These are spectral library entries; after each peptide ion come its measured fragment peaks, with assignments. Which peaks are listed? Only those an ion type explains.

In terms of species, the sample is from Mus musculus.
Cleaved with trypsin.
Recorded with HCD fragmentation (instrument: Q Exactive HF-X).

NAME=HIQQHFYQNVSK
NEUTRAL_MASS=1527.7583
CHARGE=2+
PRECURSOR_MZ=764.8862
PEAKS
1391.711:6.4 y11
1295.633:7.3 b10
1278.624:27.1 y10
1261.602:16.1 y10-NH3
1196.562:9.0 b9
1150.560:7.6 y9
1133.543:7.1 y9-NH3
1132.546:4.1 y9-H2O
1082.516:9.6 b8
1022.500:21.4 y8
954.460:11.5 b7
885.445:13.2 y7
791.396:14.2 b6
756.377:13.3 prec-NH3^2
738.379:16.6 y6
696.359:7.9 y11^2
648.319:14.6 b10^2
644.327:14.7 b5
631.302:11.4 y10-NH3^2
598.784:46.3 b9^2
541.763:23.4 b8^2
507.268:13.9 b4
479.272:4.4 a4
477.732:7.7 b7^2
447.257:13.2 y4
379.209:9.4 b3
361.198:27.6 b3-H2O
333.214:11.5 y3
251.151:70.1 b2
234.145:42.6 y2
223.156:100.0 a2
216.135:9.8 y2-H2O
147.113:15.4 y1
130.087:7.4 y1-NH3
129.103:27.5 y1-H2O
110.072:53.7 immonium H
Match confidence: firm, 99%

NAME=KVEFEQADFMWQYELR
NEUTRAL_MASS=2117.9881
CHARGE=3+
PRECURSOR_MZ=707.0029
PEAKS
1358.612:2.4 y10
1287.572:5.7 y9
1225.557:16.6 b10
1208.535:4.1 b10-NH3
1197.555:3.3 a10
1172.554:11.3 y8
1094.515:27.7 b9
1025.486:26.8 y7
947.444:45.7 b8
930.429:4.0 b8-NH3
894.446:100.0 y6
832.416:8.7 b7
761.382:12.0 b6
691.343:24.9 y5-NH3
690.354:14.1 y5-H2O
633.326:12.2 b5
580.309:63.3 y4
504.281:7.6 b4
447.727:4.3 y6^2
417.248:12.7 y3
405.175:3.0 int(FEQ)
357.215:8.3 b3
345.682:6.1 y5-H2O^2
339.202:2.9 b3-H2O
334.141:2.6 int(ADF)
318.128:4.4 int(MW)
315.145:8.3 int(WQ)
290.131:7.3 int(MW-CO)
288.203:30.6 y2
229.118:6.3 int(VE)
201.124:7.5 int(VE-CO)
175.119:29.6 y1
159.092:80.6 immonium W
Match confidence: firm, 99%

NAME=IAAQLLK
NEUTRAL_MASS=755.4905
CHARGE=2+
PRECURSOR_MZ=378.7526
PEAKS
643.413:16.2 y6
572.376:11.2 y5
501.344:1.3 y4
497.310:1.8 b5
484.310:1.1 y4-NH3
426.270:1.3 int(AQLL)
384.224:6.5 b4
373.281:6.9 y3
313.187:6.9 int(AQL)
271.140:8.6 int(AAQ)
260.197:9.4 y2
200.103:6.6 int(AQ)
157.134:18.6 a2
147.113:17.6 y1
129.102:15.3 y1-H2O
86.097:100.0 immonium L/I
84.081:10.0 immonium K-NH3
Match confidence: firm, 99%

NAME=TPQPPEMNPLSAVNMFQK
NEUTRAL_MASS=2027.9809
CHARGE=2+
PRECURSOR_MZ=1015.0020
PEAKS
1702.832:34.8 y15
1605.785:15.9 y14
1379.684:11.1 y12
1248.631:18.7 y11
1231.617:11.1 y11-NH3
1134.599:30.8 y10
924.470:14.6 y8
906.940:12.1 y16-H2O^2
851.919:100.0 y15^2
682.325:6.6 int(PEMNPL)
667.320:16.3 y5
569.241:10.7 int(PPEMN)
553.280:6.9 y4
424.219:6.8 b4
422.240:13.7 y3
405.215:4.9 y3-NH3
327.167:10.2 b3
309.156:11.9 b3-H2O
275.172:14.7 y2
227.103:15.4 int(PE)
226.119:32.2 int(PQ)
211.145:15.1 int(PL)
199.108:18.6 b2
183.149:16.1 int(PL-CO)
171.113:20.4 a2
147.113:22.3 y1
Match confidence: firm, 99%

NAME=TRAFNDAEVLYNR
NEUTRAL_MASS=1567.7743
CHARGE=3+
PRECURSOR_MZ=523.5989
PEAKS
905.411:64.3 b8
877.411:13.2 a8
793.420:38.9 y6
776.371:30.9 b7
705.331:70.8 b6
664.379:49.2 y5
565.311:75.2 y4
452.225:73.9 y3
353.168:15.1 b6^2
175.119:76.9 y1
136.076:58.3 immonium Y
120.081:100.0 immonium F
Match confidence: firm, 99%